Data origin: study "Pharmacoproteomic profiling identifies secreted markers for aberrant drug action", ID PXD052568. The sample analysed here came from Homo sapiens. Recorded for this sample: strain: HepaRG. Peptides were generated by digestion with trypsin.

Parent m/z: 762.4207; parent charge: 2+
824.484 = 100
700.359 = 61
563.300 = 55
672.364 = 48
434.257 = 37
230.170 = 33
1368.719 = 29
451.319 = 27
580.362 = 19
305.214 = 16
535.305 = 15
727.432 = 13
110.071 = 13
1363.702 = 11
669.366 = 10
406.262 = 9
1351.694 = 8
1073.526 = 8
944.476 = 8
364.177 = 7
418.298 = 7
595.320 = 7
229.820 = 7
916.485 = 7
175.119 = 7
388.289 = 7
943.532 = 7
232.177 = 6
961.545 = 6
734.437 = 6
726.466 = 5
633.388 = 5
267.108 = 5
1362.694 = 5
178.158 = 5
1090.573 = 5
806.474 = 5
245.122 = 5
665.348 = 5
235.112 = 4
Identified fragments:
mz,ion
451.319,y1 +K[+304.2071]
580.362,y2 +E
727.432,y3 +F
824.484,y4 +P
961.545,y5 +H
434.257,b1 +[+304.2071]-E
563.300,b2 +E
700.359,b3 +H
944.476,b5 +PF
1073.526,b6 +E
806.474,y4-18
943.532,y5-18
406.262,a1
535.305,a2
672.364,a3
916.485,a5
267.108,int EH
110.071,H immonium
305.214,cleaved tag
Candidate peptides:
1) [+304.2071]-EEHPFEK[+304.2071], probability 0.99
Modified residues: a TMTpro tag on the N-terminus and a TMTpro tag on K7 | Elemental formula: C57[13C]14H108N12[15N]4O20 | Calculated monoisotopic mass: 1522.8277 Da | Explained intensity: 71% | Bonds covered: 6 of 6 | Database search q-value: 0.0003 | Organism: Homo sapiens | Observed mass: 1522.827 Da